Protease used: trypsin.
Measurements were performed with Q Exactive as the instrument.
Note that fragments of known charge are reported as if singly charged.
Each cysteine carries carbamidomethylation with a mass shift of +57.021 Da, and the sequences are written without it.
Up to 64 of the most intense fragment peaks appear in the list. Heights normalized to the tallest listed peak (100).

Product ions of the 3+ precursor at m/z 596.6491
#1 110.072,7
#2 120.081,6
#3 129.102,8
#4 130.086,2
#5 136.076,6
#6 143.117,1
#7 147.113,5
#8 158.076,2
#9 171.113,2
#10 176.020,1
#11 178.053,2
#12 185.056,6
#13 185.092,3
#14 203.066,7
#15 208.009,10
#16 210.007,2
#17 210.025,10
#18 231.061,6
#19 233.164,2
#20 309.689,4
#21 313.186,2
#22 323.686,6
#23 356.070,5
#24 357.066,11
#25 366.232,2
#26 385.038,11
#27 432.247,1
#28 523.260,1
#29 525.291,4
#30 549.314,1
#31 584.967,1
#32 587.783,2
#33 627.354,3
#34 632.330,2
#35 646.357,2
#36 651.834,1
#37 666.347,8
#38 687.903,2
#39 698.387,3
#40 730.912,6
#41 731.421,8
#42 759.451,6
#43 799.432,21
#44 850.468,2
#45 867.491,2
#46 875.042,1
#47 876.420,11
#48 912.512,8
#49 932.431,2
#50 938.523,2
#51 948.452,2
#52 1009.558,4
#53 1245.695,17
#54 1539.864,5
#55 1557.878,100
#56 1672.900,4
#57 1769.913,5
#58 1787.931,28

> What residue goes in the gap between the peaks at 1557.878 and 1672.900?
Spacing 115.022 -> aspartate (D), residue mass 115.027.

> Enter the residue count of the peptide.
16 amino acid residues.

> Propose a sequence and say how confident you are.
DDPSKPVHLTAFLGYK 99%

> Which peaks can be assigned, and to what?
147.113 y1 +K, 627.354 y5, 698.387 y6 +A, 799.432 y7 +T, 912.512 y8 +L, 525.291 y9++ +H, 1245.695 y11 +PV, 730.912 y13++ +SK, 1557.878 y14 +P, 1672.900 y15 +D, 231.061 b2 +DD, 876.420 b8, 129.102 y1-H2O, 130.086 y1-NH3, 1539.864 y14-H2O, 203.066 a2, 1787.931 precursor, 143.117 int. LG-CO, 171.113 int. LG, 185.092 int. PS, 313.186 int. PSK, 110.072 Imm-H, 120.081 Imm-F, 136.076 Imm-Y

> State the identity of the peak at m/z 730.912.
m/z 730.912 is identified as y13++, representing the last 13 residues (SKPVHLTAFLGYK), charge 2+.